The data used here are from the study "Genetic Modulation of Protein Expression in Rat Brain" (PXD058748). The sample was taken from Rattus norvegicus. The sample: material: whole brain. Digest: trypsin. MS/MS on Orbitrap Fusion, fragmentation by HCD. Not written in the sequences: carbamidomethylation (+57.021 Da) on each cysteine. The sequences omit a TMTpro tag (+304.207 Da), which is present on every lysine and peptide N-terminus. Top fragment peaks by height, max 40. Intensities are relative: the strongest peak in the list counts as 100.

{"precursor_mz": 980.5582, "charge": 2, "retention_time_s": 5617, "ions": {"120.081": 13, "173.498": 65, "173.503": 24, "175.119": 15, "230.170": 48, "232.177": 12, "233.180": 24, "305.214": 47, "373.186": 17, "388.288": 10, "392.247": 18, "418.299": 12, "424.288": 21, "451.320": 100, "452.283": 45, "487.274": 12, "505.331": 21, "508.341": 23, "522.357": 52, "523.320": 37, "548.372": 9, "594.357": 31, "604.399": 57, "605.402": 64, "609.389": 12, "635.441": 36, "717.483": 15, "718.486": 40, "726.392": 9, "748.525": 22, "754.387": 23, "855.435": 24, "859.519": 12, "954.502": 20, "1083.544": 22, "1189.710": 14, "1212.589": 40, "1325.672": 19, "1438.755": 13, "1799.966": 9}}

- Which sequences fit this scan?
  FAACTVEEILAK (prob. 99%)

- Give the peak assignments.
  451.320 -> y1; 522.357 -> y2; 305.214 -> cleaved tag; 452.283 -> b1; 1212.589 -> b8; 523.320 -> b2; 635.441 -> y3; 594.357 -> b3; 855.435 -> b5; 754.387 -> b4; 748.525 -> y4; 1083.544 -> b7; 505.331 -> y2-NH3; 424.288 -> a1; 954.502 -> b6; 1325.672 -> b9; 1189.710 -> y8-NH3; 1438.755 -> b10; 120.081 -> imm(F); 726.392 -> a4

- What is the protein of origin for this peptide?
  Tankyrase 1 binding protein 1 (Tnks1bp1, D3ZF26), residues 151 to 162.

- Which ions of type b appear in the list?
  b1, b2, b3, b4, b5, b6, b7, b8, b9 and b10.